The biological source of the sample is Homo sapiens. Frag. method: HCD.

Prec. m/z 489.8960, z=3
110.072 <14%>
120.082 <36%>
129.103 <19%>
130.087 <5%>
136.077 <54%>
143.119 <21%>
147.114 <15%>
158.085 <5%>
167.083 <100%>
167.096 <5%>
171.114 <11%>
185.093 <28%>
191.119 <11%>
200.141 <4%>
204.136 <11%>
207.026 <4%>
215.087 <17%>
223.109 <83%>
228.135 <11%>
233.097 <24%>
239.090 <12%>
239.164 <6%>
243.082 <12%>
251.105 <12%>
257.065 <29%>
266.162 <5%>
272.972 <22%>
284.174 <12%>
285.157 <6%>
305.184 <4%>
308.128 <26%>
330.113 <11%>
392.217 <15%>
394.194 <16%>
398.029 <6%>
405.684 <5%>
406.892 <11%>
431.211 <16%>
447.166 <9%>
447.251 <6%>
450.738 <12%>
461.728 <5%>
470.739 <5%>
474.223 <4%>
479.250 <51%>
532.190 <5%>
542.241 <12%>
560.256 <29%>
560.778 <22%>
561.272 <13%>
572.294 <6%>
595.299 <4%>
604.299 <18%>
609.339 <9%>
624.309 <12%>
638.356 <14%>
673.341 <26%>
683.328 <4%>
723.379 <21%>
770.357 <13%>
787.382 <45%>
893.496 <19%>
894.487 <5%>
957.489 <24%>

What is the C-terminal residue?
Residue: lysine (K).

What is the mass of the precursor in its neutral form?
In daltons, 1466.666, from (m/z − 1.00728) × 3.

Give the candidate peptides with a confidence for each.
EMSYGLNIEM[+15.9949]HK
Posterior probability: 0.99
Competing matches: n/a

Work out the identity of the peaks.
136.077 imm. Y, 479.250 y8²⁺, 787.382 y6, 560.256 y4, 673.341 y5, 308.128 int(SYG), 957.489 y8, 233.097 a2, 560.778 y9²⁺, 723.379 y6-CH4SO, 893.496 y8-CH4SO, 129.103 y1-H2O, 604.299 y10²⁺, 394.194 y6²⁺, 431.211 y3, 147.114 y1, 110.072 imm. H, 770.357 y6-NH3, 450.738 y7²⁺, 243.082 b2-H2O, 284.174 y2, 542.241 y4-H2O, 330.113 b3-H2O, 609.339 y5-CH4SO, 285.157 int(GLN), 447.251 y8-CH4SO²⁺, 572.294 y10-CH4SO²⁺, 470.739 y8-NH3²⁺, 130.087 y1-NH3, 266.162 y2-H2O, 595.299 y10-H2O²⁺